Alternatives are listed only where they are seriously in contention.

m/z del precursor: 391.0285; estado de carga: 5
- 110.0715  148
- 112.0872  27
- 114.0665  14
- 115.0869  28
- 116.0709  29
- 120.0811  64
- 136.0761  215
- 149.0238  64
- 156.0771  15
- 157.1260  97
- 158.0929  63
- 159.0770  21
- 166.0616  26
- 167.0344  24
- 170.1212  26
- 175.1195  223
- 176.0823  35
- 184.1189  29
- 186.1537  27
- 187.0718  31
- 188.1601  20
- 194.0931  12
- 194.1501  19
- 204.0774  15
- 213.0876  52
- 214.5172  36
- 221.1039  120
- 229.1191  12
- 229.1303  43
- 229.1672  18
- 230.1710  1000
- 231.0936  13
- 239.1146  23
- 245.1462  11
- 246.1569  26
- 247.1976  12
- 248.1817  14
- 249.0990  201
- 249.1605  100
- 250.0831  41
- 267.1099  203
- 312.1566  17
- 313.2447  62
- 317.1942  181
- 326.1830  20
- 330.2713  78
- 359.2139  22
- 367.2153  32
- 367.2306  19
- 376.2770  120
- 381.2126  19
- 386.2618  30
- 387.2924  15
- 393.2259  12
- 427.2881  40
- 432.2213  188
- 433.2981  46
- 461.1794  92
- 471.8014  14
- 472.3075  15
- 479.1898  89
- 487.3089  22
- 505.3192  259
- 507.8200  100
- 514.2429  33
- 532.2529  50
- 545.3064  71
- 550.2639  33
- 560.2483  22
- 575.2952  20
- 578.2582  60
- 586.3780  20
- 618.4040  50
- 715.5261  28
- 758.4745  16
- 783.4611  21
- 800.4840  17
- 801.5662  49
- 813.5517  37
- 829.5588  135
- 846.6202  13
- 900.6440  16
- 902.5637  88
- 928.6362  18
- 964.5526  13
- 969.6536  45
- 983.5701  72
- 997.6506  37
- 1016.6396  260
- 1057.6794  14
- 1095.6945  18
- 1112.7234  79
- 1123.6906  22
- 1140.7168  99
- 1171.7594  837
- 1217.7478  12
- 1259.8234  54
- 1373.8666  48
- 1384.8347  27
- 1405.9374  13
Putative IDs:
- EHPDVNK(+229.16)K(+229.16)IDAAR (confidence 99%)
PTMs: a TMT 6/10/11-plex tag on K7 and a TMT 6/10/11-plex tag on K8
Formula: C79[13C]8H145N23[15N]2O25
Calculated monoisotopic mass: 1950.1053 Da
Error: +0.4 ppm
Matched intensity: 43%
Cleavages seen: 10 of 12
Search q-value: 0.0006
Organism: Homo sapiens
Fragment annotation:
175.12: y1
246.16: y2
317.19: y3
432.22: y4
545.31: y5
902.56: y6
1259.82: y7
1373.87: y8
267.11: b2
479.19: b4
578.26: b5
158.09: y1-NH3
229.13: y2-NH3
249.10: b2-H2O
461.18: b4-H2O
231.09: b4-H2O++
560.25: b5-H2O
239.11: a2
550.26: a5
312.16: PDV internal
586.38: K(+229.16)ID internal
783.46: PDVNK(+229.16) internal
928.64: VNK(+229.16)K(+229.16) internal
1140.72: PDVNK(+229.16)K(+229.16) internal
110.07: imm H
112.09: imm R-NH3
230.17: cleaved tag

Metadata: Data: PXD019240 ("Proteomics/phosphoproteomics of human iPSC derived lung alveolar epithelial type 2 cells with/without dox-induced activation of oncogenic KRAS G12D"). In terms of species, the sample is from Homo sapiens. Recorded for this sample: strain: iPSC line with NKX2-1 GFP and SFTPC tdTomato reporters; material: iPSC-derived alveolar epithelial type 2 cells; genotype: doxycycline-inducible KRAS G12D in AAVS1; extract: whole proteome; tmt mix: doxycycline vs vehicle. The proteins were cleaved with trypsin. Which instrument? Q Exactive HF-X. Fragment peaks have been charge-reduced to 1+ wherever their charge could be determined.